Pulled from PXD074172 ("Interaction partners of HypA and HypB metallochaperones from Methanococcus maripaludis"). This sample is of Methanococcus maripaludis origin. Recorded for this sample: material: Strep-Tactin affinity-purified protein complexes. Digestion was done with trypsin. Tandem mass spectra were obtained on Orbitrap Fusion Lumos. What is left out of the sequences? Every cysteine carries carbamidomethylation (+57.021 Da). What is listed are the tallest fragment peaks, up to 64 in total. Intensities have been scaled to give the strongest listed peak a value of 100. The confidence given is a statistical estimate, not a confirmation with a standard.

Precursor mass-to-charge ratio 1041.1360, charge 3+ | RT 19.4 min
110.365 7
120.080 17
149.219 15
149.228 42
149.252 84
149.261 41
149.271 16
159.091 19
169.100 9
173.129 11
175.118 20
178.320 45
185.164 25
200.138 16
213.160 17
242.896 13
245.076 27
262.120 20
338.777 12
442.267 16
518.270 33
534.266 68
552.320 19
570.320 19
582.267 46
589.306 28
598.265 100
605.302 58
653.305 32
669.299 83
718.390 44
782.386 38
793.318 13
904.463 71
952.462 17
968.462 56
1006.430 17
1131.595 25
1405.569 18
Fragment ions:
ion	m/z
F immonium	120.080
W immonium	159.091
y1	175.118
a2	185.164
b2	213.160
b5	442.267
b6-H2O	552.320
b6	570.320
y4	598.265
y5	669.299
y6	782.386
y7	968.462
b9	1006.430
b14-NH3	1405.569
Putative peptide: VLSAAQCEM[+15.9949]SGGQSIDEFNIWIAPYM[+31.9898]R
Assignment confidence: 20%
Not ruled out: VLSAAQCEM[+15.9949]SGGQSIDEFNIWLAPYM[+31.9898]R, probability 20%; something else, probability 60%
I/L variants: identical fragment masses.